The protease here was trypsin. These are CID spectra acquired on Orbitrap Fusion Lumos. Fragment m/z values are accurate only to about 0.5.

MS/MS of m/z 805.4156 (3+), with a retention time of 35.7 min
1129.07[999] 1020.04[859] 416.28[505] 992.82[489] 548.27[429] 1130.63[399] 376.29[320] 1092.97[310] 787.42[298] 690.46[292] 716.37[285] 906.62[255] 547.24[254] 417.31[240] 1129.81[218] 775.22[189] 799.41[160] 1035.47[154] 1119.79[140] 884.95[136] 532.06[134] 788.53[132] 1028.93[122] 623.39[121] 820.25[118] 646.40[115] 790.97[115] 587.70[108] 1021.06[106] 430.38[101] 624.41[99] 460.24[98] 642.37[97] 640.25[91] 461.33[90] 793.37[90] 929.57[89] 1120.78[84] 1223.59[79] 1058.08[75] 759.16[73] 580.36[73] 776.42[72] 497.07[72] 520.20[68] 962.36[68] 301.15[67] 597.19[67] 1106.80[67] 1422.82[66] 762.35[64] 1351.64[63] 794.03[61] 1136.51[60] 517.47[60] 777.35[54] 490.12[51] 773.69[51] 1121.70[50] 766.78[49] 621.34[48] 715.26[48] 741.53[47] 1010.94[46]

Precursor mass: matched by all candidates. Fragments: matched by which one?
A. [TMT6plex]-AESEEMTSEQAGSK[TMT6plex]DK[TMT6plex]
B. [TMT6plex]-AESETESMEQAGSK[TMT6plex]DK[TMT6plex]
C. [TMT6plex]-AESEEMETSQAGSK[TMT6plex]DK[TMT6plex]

C.

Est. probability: 0.99
Peak annotations: b15²⁺ = 1020.04 | y5 or y14²⁺ = 992.82 | y1 = 376.29 | y9²⁺ = 690.46 | b6 = 906.62 | b5 or b13-H2O²⁺ = 775.22 | precursor-H2O³⁺ = 799.41 | b7 = 1035.47 | y12²⁺ = 884.95 | b4 = 646.40 | b2 = 430.38 | y8²⁺ = 640.25 | b9 = 1223.59 | y5²⁺ = 497.07 | b14²⁺ = 962.36 | b1 = 301.15 | b11 = 1422.82 | b10 = 1351.64 | b8 = 1136.51 | b3 = 517.47